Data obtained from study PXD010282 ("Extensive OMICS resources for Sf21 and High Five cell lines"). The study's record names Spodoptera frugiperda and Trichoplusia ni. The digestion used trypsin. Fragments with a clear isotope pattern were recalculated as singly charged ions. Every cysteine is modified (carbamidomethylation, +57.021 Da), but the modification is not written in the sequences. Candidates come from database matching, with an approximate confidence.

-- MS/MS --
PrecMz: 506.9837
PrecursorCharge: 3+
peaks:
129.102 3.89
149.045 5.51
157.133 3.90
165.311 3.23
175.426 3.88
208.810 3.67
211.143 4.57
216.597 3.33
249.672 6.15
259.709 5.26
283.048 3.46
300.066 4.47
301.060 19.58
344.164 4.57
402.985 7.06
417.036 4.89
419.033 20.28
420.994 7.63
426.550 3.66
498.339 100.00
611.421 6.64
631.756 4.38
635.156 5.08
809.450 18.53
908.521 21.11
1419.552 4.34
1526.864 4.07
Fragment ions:
| m/z | ion |
|---|---|
| 211.143 | internal LP |
| 249.672 | y4 2+ |
| 498.339 | y4 |
| 611.421 | y5 |
| 809.450 | b7 |
| 908.521 | b8 |
Rank 1: KLPQVENVIPLLR
Reliability: very likely
Modifications: none | Elemental formula: C70H123N19O18 | Matched intensity: 55% | Backbone bonds with an ion: 3 of 12 | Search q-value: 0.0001 | Measured neutral mass: 1517.929 Da | Order taken from the database: K1-N7, P10-R13